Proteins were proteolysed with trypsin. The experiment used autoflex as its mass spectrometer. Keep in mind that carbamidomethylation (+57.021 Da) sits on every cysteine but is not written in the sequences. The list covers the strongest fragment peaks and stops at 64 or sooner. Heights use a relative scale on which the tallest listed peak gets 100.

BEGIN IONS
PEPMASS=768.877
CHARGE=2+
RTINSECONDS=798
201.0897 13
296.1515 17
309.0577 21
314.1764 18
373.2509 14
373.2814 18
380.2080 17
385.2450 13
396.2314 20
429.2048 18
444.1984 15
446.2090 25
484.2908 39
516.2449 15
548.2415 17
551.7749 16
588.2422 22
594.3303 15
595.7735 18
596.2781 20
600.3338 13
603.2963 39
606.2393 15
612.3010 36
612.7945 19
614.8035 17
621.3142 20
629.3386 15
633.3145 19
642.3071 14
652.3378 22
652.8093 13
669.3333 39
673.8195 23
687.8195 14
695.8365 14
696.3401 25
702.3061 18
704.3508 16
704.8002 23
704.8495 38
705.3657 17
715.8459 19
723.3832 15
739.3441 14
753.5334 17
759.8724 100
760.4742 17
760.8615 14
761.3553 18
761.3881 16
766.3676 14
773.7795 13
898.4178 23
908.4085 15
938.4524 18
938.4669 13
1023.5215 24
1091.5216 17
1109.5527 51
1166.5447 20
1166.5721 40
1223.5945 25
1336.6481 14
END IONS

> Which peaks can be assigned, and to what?
m/z 484.2908: y4
m/z 1109.5527: y9
m/z 1223.5945: y10
m/z 612.3010: y10++
m/z 704.3508: y12++
m/z 201.0897: b2
m/z 314.1764: b3
m/z 1166.5721: b10
m/z 695.8365: b12++
m/z 594.3303: y5-H2O
m/z 1091.5216: y9-H2O
m/z 603.2963: y10-H2O++
m/z 908.4085: b8-NH3
m/z 759.8724: precursor-H2O++

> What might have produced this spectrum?
EAINSCLHQIHSK
How sure: high